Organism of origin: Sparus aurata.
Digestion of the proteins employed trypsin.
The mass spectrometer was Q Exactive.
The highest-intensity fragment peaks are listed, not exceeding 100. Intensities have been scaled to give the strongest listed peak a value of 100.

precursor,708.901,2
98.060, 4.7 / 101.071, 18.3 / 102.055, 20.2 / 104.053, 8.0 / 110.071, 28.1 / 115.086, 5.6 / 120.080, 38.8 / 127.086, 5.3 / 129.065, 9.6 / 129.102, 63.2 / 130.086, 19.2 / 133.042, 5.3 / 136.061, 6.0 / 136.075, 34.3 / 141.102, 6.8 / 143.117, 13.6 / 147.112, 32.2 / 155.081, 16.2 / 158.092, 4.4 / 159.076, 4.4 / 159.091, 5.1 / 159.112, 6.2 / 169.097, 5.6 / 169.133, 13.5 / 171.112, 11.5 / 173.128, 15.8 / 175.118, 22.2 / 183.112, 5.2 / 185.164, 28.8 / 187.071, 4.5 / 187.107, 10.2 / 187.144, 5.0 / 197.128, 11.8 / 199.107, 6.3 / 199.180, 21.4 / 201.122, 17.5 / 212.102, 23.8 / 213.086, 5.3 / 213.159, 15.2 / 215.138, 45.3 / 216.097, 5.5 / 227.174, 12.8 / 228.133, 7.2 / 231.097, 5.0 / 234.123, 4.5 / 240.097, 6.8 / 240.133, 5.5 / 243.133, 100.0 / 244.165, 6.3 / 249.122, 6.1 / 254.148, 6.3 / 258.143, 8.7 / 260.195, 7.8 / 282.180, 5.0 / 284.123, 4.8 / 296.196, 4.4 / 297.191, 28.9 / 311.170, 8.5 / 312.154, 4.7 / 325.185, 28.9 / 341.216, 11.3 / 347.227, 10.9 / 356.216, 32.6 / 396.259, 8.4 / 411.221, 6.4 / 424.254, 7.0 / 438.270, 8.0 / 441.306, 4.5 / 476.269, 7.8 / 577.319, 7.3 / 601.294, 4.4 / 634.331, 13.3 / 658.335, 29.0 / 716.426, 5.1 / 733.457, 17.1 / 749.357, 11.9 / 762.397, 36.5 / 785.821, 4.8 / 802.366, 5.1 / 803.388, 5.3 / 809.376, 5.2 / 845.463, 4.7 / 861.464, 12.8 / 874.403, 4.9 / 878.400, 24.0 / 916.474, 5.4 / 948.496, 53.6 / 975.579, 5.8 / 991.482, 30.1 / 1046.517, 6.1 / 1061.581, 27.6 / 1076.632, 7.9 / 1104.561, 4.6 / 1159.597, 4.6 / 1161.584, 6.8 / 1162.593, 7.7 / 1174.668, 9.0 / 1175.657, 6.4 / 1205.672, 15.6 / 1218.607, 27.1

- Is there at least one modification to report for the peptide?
  No modifications to list.

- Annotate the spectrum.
  y1+ 147.112
y4+ 476.269
y5+ 577.319
y7+ 762.397
y8+ 861.464
y9+ 948.496
y10+ 1061.581
y11+ 1174.668
b2+ 243.133
b3+ 356.216
y1-H2O+ 129.102
y1-NH3+ 130.086
y2-H2O+ 258.143
a2+ 215.138
immonium Q 101.071
immonium E 102.055

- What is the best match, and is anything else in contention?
  LEIISVGQTSIEK
Confidence in the match: firm
Other contenders: -